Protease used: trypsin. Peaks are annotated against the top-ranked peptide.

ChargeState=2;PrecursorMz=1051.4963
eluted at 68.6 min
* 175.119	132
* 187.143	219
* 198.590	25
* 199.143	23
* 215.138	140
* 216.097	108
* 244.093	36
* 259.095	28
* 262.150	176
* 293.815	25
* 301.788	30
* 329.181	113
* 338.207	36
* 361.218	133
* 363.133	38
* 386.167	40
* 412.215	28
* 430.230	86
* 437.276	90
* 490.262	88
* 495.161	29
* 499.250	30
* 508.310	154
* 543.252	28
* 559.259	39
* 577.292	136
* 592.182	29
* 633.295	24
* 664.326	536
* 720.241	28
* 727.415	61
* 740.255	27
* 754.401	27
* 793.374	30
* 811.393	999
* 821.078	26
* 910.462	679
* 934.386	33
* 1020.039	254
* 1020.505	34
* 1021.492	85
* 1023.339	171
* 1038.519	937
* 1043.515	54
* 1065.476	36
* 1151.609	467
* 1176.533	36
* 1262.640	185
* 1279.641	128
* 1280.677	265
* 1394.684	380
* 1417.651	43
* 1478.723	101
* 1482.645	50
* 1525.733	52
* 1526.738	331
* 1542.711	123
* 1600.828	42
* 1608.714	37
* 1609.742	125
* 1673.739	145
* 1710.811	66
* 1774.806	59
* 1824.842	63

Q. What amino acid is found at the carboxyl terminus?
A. Arginine, R.

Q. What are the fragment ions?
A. y1 at 175.119, a2 at 187.143, b2 at 215.138, NT internal at 216.097, DQ internal at 244.093, y2 at 262.150, b3 at 329.181, y3 at 361.218, NTM[Oxidation] internal at 363.133, b4-H2O at 412.215, b4 at 430.230, y4 at 490.262, b5-H2O at 559.259, y5 at 577.292, y6 at 664.326, y7-H2O at 793.374, y7 at 811.393, y8 at 910.462, y9-H2O at 1020.505, y9-NH3 at 1021.492, y9 at 1038.519, y10 at 1151.609, y11-NH3 at 1262.640, y12 at 1394.684

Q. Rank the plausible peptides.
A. TINTM[Oxidation]MDQLQVFSSEVSR
How sure: 0.98

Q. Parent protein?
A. histidine kinase (SMACR_00616, A0A8S8ZHC5), residues 220 to 237; the same sequence is also encoded elsewhere (other genes: 1).